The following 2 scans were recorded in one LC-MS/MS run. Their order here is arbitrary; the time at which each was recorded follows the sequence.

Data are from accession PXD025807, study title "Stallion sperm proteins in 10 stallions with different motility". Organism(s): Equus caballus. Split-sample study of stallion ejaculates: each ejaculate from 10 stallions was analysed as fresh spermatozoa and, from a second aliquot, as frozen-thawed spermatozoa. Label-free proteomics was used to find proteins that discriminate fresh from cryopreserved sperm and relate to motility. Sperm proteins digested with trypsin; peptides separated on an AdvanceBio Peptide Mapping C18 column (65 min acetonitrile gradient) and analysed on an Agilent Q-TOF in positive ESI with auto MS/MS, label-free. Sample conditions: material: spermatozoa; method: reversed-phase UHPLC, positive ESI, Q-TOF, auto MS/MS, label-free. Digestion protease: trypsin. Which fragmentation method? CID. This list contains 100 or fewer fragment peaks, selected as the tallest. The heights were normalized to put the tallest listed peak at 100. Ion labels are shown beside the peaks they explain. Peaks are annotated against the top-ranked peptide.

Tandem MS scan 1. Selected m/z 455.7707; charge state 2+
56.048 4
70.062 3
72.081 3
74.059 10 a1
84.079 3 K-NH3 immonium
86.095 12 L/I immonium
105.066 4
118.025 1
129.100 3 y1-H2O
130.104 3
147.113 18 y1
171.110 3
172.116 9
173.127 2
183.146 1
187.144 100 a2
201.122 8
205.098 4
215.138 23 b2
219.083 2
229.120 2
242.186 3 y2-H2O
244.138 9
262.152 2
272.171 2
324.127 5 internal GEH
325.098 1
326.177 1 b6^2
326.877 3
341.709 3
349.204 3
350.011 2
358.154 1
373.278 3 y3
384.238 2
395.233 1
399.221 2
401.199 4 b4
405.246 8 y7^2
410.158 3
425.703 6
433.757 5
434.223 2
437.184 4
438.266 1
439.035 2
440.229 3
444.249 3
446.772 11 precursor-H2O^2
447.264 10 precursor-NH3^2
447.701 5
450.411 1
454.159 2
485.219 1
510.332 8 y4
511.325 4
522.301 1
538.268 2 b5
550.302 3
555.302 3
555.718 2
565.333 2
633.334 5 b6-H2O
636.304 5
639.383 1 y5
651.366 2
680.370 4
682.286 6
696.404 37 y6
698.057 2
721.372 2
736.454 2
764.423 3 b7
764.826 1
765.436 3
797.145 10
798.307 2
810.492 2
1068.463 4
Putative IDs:
1) TLGEHLIK: 0.99
tR = 13.5 min

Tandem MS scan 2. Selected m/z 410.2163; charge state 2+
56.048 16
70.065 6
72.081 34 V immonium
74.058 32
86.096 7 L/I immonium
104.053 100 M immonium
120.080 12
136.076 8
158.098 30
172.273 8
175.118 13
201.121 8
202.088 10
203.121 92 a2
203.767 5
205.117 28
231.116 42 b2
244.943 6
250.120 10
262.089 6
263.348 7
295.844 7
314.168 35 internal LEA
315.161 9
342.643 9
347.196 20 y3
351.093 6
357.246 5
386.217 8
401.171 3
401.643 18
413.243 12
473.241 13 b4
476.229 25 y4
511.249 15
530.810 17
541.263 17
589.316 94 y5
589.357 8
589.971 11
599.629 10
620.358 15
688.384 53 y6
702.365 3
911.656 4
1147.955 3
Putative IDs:
1) MVLEAEK: 0.90
tR = 10.2 min